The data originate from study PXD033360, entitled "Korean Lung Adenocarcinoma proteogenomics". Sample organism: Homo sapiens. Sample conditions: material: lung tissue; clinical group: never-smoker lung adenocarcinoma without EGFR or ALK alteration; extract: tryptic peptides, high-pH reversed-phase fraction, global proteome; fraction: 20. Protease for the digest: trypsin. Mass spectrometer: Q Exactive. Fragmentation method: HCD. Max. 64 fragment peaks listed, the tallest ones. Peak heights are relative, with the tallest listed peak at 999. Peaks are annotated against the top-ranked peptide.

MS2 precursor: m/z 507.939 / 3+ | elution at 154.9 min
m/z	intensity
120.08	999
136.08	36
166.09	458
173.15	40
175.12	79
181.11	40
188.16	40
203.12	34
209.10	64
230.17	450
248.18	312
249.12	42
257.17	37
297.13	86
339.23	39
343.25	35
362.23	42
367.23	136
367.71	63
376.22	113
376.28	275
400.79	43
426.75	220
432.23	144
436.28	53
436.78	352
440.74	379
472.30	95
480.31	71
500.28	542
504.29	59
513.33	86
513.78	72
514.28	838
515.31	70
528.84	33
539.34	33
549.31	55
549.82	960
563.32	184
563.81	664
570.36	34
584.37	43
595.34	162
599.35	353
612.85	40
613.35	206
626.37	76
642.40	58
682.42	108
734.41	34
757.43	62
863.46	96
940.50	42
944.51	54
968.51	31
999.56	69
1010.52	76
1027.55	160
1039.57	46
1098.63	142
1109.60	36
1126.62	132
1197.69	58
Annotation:
y1 166.09
y2 297.13
b1 367.23
b2 480.31
b3 595.34
b4^2 376.22
b5^2 440.74
b6 1027.55
b6^2 514.28
b7 1126.62
b7^2 563.81
b8^2 613.35
b4-NH3 734.41
b4-NH3^2 367.71
b5-NH3 863.46
b5-NH3^2 432.23
b6-NH3 1010.52
b7-NH3 1109.60
a1 339.23
a6 999.56
a7 1098.63
imm. F 120.08
tag ion 230.17
Rank 1: (tmt)-HIDREFVVMF (0.99)
Mods: a TMT 6/10/11-plex tag on the N-terminus
Theoretical neutral mass: 1520.8013 Da
Intensity explained: 53%
Bonds covered: 9 of 9
Protein match: Ceruloplasmin (CP, P00450)
Taxon: Homo sapiens
Observed mass: 1520.795 Da
Termini: one end was not made by the enzyme
Residues whose order the peaks leave open: none